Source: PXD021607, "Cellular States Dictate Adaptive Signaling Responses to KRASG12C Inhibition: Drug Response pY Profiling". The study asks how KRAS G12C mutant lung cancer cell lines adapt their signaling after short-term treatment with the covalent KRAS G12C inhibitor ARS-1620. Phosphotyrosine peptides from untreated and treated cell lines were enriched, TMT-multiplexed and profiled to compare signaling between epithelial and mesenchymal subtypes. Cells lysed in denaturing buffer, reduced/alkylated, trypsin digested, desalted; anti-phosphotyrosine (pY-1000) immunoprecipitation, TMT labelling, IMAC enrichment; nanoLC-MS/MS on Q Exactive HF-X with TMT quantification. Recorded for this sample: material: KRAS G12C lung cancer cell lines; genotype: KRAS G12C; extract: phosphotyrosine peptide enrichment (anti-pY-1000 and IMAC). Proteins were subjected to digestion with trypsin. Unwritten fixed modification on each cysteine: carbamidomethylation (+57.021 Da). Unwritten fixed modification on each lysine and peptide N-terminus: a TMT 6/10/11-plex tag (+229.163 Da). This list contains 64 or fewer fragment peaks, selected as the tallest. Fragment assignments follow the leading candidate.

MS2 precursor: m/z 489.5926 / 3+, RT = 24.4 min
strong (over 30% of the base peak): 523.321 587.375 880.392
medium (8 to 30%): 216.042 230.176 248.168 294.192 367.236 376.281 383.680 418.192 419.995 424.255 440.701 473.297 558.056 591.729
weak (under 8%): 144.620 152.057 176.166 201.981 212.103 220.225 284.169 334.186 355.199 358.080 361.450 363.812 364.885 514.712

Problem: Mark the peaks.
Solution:
ion	m/z
y(1)	376.281
y(3)	587.375
y(3)²⁺	294.192
b(1)	367.236
b(2)	424.255
b(3)	523.321
b(4)²⁺	383.680
b(5)	880.392
b(5)²⁺	440.701
y(2)-NH3	473.297
internal NP	212.103
internal Y(+79.97)N	358.080
immonium Y(ph)	216.042

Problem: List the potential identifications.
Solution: HGVY(+79.97)NPNK, probability 95%

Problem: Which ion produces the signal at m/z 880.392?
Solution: The peak at m/z 880.392 belongs to b(5), i.e. the first 5 residues (HGVYN), charge 1+.

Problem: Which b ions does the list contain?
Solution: b1, b2, b3, b4 and b5.